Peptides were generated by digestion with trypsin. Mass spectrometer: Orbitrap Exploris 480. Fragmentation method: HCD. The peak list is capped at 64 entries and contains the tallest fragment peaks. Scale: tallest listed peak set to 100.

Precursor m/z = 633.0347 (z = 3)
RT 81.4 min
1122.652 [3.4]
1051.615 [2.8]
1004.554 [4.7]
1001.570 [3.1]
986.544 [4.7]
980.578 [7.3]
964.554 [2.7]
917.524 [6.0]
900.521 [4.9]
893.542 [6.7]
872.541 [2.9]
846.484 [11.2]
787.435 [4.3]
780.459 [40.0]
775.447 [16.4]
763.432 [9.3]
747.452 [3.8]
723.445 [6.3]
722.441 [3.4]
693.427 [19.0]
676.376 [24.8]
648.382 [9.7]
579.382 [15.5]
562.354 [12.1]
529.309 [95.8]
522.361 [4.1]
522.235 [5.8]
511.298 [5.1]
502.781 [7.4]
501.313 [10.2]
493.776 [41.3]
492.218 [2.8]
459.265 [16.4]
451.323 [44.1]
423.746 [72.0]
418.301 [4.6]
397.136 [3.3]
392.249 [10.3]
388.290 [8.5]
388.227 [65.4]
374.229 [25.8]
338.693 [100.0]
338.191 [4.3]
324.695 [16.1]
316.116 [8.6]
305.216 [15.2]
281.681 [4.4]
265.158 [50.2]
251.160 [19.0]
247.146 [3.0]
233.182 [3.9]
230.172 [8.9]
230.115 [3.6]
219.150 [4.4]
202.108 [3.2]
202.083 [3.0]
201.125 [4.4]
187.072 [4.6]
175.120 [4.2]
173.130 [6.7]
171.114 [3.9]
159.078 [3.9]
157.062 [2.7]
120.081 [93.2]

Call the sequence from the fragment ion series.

The precursor at m/z 633.0347 with charge 3+ has a neutral mass of 1896.082 Da.

Here is the y series, read from the C-terminus and starting from water plus a proton (19.018):
y1 451.323: +432.305 = K(+304.21)
y2 579.382: +128.059 = Q
y3 693.427: +114.045 = N
y4 780.459: +87.032 = S
y5 893.542: +113.083 = L/I
y6 980.578: +87.036 = S
y7 1051.615: +71.037 = A
y8 1122.652: +71.037 = A
The last y ion falls 774.44 short of MH+, which corresponds to a stretch that the mass alone does not identify

Here is the b series, read from the N-terminus and starting from a proton (1.007):
b1 392.249: +391.242 = S with the terminal +304.21
b2 529.309: +137.060 = H
b3 676.376: +147.067 = F
b4 775.447: +99.071 = V
b5 846.484: +71.037 = A
b6 917.524: +71.040 = A
b7 1004.554: +87.030 = S

Matched peptide: (+304.21)-SHFVAASLSNQK(+304.21). Calculated mass: 1896.071 Da. Telling L from I takes more than these masses.

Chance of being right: 99%
Peak labels: 451.323 y1, 579.382 y2, 693.427 y3, 780.459 y4, 893.542 y5, 980.578 y6, 1051.615 y7, 1122.652 y8, 392.249 b1, 529.309 b2, 265.158 b2^2, 676.376 b3, 338.693 b3^2, 775.447 b4, 388.227 b4^2, 846.484 b5, 423.746 b5^2, 917.524 b6, 459.265 b6^2, 1004.554 b7, 502.781 b7^2, 562.354 y2-17, 281.681 y2-17^2, 763.432 y4-17, 511.298 b2-18, 986.544 b7-18, 493.776 b7-18^2, 501.313 a2, 648.382 a3, 747.452 a4, 159.078 int AS, 171.114 int VA, 173.130 int SL-28, 201.125 int SL, 202.083 int SN, 219.150 int FV-28, 230.115 int AAS, 247.146 int FV, 120.081 Imm-F, 305.216 cleaved tag